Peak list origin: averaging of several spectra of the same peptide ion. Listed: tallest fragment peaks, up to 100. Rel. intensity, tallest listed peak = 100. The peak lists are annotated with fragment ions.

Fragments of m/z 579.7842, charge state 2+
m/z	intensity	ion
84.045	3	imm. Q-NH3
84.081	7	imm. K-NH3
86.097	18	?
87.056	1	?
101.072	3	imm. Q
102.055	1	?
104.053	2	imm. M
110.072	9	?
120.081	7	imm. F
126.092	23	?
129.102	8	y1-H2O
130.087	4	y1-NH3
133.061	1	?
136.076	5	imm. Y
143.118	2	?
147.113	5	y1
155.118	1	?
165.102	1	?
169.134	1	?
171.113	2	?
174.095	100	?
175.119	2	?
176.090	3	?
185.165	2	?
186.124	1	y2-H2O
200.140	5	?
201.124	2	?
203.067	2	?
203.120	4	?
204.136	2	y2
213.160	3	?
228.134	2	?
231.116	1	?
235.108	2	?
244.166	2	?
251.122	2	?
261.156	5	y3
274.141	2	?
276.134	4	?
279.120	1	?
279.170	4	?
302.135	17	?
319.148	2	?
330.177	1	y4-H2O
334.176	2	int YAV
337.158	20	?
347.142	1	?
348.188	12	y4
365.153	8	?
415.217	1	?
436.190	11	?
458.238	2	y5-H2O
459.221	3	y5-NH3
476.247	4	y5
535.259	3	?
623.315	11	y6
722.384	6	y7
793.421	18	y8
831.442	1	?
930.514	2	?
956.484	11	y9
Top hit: (+71.04)-MYAVFQSGGK
Chance of being right: 99%
Modifications: propionamide on the N-terminus
Molecular formula: C52H79N13O15S
Backbone bonds with an ion: 9 of 9
Source protein: Large ribosomal subunit protein bL21 (rplU, P0AG48)
Residues: 1-10

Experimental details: The sample comes from Escherichia coli. Precursor fragmentation: HCD.